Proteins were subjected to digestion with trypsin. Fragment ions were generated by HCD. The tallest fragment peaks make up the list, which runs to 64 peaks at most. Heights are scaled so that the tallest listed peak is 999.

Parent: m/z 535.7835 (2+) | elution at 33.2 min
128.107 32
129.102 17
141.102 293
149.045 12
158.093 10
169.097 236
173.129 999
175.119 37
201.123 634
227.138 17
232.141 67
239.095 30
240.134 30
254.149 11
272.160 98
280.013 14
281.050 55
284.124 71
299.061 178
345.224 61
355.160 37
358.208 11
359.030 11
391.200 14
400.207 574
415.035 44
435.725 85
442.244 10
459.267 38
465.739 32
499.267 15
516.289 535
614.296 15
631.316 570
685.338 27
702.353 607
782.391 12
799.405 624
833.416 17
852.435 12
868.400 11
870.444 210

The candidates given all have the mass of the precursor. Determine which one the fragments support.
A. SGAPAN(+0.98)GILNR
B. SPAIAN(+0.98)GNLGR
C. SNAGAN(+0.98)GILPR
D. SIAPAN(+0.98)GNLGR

D.

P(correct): 99%
Peak assignments: 175.119 y_1+ | 232.141 y_2+ | 345.224 y_3+ | 459.267 y_4+ | 516.289 y_5+ | 631.316 y_6+ | 702.353 y_7+ | 799.405 y_8+ | 400.207 y_8++ | 870.444 y_9+ | 435.725 y_9++ | 201.123 b_2+ | 272.160 b_3+ | 158.093 y_1-NH3+ | 442.244 y_4-NH3+ | 499.267 y_5-NH3+ | 254.149 b_3-H2O+ | 173.129 a_2+ | 141.102 internal-AP-CO | 169.097 internal-AP | 240.134 internal-APA | 284.124 internal-PAN(+0.98) | 355.160 internal-APAN(+0.98)